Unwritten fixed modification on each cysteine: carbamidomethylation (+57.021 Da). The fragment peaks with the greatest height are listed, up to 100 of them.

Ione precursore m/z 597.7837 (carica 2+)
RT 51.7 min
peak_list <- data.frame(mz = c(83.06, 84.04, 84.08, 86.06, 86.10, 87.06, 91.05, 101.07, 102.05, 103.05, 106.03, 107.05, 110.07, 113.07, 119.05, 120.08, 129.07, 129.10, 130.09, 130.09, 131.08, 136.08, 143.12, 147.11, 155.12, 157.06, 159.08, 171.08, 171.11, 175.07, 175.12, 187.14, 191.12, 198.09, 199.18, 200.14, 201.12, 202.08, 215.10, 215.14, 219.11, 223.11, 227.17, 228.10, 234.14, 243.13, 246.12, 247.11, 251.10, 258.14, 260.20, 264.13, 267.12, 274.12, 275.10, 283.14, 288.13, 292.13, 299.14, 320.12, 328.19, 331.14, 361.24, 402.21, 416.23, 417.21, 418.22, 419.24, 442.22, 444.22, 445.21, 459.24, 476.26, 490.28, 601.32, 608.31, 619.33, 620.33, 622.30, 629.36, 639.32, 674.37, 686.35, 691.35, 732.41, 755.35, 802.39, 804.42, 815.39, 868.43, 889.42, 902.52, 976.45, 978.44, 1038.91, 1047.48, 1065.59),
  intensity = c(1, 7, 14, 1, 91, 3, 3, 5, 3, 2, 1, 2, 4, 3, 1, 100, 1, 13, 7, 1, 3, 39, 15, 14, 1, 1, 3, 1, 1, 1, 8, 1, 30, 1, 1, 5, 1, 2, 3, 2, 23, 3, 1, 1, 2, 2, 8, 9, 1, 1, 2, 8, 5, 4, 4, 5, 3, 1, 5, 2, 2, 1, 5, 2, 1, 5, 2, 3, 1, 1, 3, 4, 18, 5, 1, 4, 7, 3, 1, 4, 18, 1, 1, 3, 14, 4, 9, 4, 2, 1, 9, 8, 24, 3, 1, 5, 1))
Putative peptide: FASSYYGPFR (very strong, 99%)
Molecular formula: C58H75N13O15
Backbone bonds with an ion: 8 of 9
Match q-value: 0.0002
From protein: Delta-aminolevulinic acid dehydratase (hemB, P56074)
Species: Helicobacter pylori
Precursor neutral mass: 1193.553 Da
Stretches of unproven order: P8-F9
Peak identities: 120.08 [immonium F]; 131.08 [internal AS-CO]; 136.08 [immonium Y]; 157.06 [internal SS-H2O]; 159.08 [internal AS]; 175.07 [internal SS]; 175.12 [y1]; 191.12 [a2]; 219.11 [b2]; 223.11 [internal SY-CO]; 251.10 [internal SY]; 288.13 [b3-H2O]; 402.21 [y3-NH3]; 419.24 [y3]; 445.21 [y7^2]; 459.24 [y4-NH3]; 476.26 [y4]; 622.30 [y5-NH3]; 639.32 [y5]; 802.39 [y6]; 889.42 [y7]; 976.45 [y8]; 1047.48 [y9]
Likely co-fragmented peptide: QYGIIEETLK (2+, m/z 597.32): 147.11 [y1]; 260.20 [y2]; 292.13 [b2]; 361.24 [y3]; 490.28 [y4]; 619.33 [y5]; 732.41 [y6]; 902.52 [y8]

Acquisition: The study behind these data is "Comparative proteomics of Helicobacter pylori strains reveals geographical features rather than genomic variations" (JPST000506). The sample: organism: Helicobacter pylori. Digestion protease: trypsin.